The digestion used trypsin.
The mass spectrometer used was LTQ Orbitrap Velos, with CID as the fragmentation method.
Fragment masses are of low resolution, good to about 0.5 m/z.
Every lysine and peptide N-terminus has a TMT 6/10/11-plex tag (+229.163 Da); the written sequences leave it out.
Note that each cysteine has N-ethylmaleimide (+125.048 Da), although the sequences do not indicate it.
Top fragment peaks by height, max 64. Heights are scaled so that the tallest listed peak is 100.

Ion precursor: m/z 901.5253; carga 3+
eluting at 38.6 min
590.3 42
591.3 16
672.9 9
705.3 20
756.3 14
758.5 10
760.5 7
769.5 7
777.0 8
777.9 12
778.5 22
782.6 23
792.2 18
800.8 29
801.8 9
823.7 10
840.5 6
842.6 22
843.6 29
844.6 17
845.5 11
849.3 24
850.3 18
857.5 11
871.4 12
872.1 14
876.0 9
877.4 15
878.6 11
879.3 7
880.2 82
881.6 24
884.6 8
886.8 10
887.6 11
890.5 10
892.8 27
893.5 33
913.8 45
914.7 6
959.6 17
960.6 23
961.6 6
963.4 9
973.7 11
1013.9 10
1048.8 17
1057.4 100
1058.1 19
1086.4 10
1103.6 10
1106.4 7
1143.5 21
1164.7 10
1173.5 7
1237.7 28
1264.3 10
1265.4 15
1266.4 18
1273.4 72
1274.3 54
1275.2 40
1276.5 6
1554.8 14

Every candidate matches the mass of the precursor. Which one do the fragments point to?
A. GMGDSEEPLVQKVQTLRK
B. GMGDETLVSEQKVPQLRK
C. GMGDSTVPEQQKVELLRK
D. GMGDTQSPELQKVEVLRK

C fits best. Series b and y, matched ions: 8 for A, 5 for B, 14 for C and 5 for D.

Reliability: very high
Ions assigned: y14^2 (1057.4); y11^2 (913.8); b4 (590.3); y9^2 (800.8); b6 (778.5); y16^2 (1143.5); y14^3 (705.3); b4 M+1 (591.3); b7 (877.4); y5 (887.6); b16^2 (1086.4); y13^2 (1013.9); b9 (1103.6); y4 (758.5); y12^2 (963.4); b6-18 (760.5)